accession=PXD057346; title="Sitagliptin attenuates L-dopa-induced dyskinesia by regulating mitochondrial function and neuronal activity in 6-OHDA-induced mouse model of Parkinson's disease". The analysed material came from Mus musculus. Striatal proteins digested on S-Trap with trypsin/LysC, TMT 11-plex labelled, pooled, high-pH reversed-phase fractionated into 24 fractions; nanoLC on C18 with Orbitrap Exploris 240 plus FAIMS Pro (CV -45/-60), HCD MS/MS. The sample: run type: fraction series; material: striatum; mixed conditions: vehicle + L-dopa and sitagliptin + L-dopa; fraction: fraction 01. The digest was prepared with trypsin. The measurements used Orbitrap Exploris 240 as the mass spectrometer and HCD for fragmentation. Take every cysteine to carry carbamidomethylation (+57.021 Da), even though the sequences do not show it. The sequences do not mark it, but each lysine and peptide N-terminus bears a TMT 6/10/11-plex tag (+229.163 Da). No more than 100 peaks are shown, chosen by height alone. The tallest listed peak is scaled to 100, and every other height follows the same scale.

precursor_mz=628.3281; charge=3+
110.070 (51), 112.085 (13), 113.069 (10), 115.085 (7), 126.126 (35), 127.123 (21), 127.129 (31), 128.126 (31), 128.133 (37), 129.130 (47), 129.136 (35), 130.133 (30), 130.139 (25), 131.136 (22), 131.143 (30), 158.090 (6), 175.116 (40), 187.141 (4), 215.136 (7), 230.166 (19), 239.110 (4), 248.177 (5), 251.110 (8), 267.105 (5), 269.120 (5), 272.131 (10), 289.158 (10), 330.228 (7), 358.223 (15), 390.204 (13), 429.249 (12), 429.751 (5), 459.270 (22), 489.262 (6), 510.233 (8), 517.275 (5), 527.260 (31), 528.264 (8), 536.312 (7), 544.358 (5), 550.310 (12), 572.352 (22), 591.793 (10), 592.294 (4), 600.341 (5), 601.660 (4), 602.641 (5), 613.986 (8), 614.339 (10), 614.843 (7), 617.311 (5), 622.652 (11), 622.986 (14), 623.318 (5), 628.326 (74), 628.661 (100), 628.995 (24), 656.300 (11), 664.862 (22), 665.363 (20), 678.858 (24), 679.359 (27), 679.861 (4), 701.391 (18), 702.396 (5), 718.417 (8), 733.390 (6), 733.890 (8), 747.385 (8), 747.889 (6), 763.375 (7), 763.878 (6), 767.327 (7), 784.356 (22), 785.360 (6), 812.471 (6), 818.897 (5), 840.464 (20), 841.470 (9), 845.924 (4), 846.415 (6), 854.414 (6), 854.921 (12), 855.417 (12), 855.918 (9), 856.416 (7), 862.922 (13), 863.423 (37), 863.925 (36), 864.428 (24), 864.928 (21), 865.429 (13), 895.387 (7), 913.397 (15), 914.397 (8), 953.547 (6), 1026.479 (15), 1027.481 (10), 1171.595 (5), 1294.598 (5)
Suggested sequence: QTIERLEQEHTNR 0.99
Mods: only the fixed ones
Monoisotopic mass: 1881.9860 Da
Error: -12.5 ppm
Share of listed intensity explained: 77%
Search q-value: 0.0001
Taxon: Mus musculus
Ions assigned: Imm-H = 110.070, Imm-R-17 = 112.085, reporter ion = 126.126, reporter ion = 127.123, reporter ion = 127.129, reporter ion = 128.126, reporter ion = 128.133, reporter ion = 129.130, reporter ion = 129.136, reporter ion = 130.133, reporter ion = 130.139, reporter ion = 131.136, reporter ion = 131.143, y1-17 = 158.090, y1 = 175.116, int TI-28 = 187.141, int TI = 215.136, whole tag = 230.166, int HT = 239.110, int EH = 267.105, y2-17 = 272.131, y2 = 289.158, a1 = 330.228, b1 = 358.223, y3 = 390.204, b5^2 = 429.249, b5^2 iso1 = 429.751, b2 = 459.270, y4-17 = 510.233, y4 = 527.260, y4 iso1 = 528.264, a3 = 544.358, b7^2 = 550.310, b3 = 572.352, y9^2 = 591.793, y9^2 iso1 = 592.294, b8^2 = 614.339, b8^2 iso1 = 614.843, precursor-17^3 = 622.652, precursor-17^3 iso1 = 622.986, precursor-17^3 iso2 = 623.318, precursor^3 = 628.326, precursor^3 iso1 = 628.661, precursor^3 iso2 = 628.995, y5 = 656.300, b9^2 = 678.858, b9^2 iso1 = 679.359, b9^2 iso2 = 679.861, b4 = 701.391, b4 iso1 = 702.396, b10^2 = 747.385, b10^2 iso1 = 747.889, y12^2 = 763.375, y12^2 iso1 = 763.878, y6-17 = 767.327, y6 = 784.356, y6 iso1 = 785.360, b5-17 = 840.464, b5-17 iso1 = 841.470, b12-18^2 = 845.924, b12-17^2 = 846.415, y7-18 = 895.387, y7 = 913.397, y7 iso1 = 914.397, b6-17 = 953.547, y8 = 1026.479, y8 iso1 = 1027.481, y10-17 = 1294.598